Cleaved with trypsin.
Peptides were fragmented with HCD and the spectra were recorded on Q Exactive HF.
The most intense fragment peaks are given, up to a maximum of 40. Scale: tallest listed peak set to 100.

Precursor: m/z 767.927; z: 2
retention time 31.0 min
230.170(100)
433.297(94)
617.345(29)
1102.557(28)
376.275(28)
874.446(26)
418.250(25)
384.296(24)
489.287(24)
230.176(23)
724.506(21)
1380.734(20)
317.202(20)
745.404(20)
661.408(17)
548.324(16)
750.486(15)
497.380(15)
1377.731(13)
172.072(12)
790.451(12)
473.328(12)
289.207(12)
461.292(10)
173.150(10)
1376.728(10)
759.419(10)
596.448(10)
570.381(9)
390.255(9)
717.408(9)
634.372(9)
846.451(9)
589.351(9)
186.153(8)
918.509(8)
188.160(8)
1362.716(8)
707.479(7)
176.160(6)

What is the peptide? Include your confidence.
[+229.1629]-STAQQELDGK[+229.1629] (high, 99%)

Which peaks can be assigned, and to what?
376.275 is y1 | 433.297 is y2 | 548.324 is y3 | 661.408 is y4 | 790.451 is y5 | 918.509 is y6 | 317.202 is b1 | 418.250 is b2 | 489.287 is b3 | 617.345 is b4 | 745.404 is b5 | 874.446 is b6 | 1102.557 is b8 | 289.207 is a1 | 390.255 is a2 | 461.292 is a3 | 589.351 is a4 | 717.408 is a5 | 846.451 is a6 | 759.419 is prec-NH3++ | 230.170 is tag ion